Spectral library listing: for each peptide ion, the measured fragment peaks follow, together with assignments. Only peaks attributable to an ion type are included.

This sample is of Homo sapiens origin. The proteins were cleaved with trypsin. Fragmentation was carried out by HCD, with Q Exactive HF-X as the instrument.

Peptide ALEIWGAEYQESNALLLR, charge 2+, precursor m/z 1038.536
157.133; 31.5 a2
159.092; 47.4 imm W
175.119; 41.2 y1
185.128; 72.9 b2
225.121; 7.3 int LE-H2O
243.132; 11.5 int LE
288.202; 21.1 y2
314.171; 100.0 b3
399.260; 12.4 a4
401.285; 17.9 y3
427.252; 19.7 b4
670.350; 9.1 b6
786.473; 22.4 y7
825.412; 10.8 y14++
915.515; 23.7 y8
1043.587; 31.8 y9
1206.647; 44.0 y10
1317.655; 9.2 y11-H2O
1335.688; 33.5 y11
1406.704; 23.1 y12
1463.743; 80.5 y13
1649.807; 48.2 y14
Confidence: 0.99

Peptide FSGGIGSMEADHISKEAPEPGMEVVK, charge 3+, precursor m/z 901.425
246.180; 13.6 y2
493.251; 13.8 y9++
514.231; 14.8 int PGMEV
613.301; 14.4 int PGMEVV
759.406; 97.7 y7
825.925; 15.7 y15++
826.429; 22.5 y15++ isotope
937.394; 19.8 b10
983.465; 13.8 y18++
985.499; 72.1 y9
1048.989; 16.2 y19++
1049.501; 23.3 b21++
1056.539; 21.7 y10
1092.515; 13.7 y20++
1112.527; 18.3 y21-NH3++
1121.037; 52.1 y21++
1121.533; 100.0 y21++ isotope
1185.569; 18.1 y11
1278.602; 24.8 b25++
1400.697; 24.1 y13
Confidence: 0.90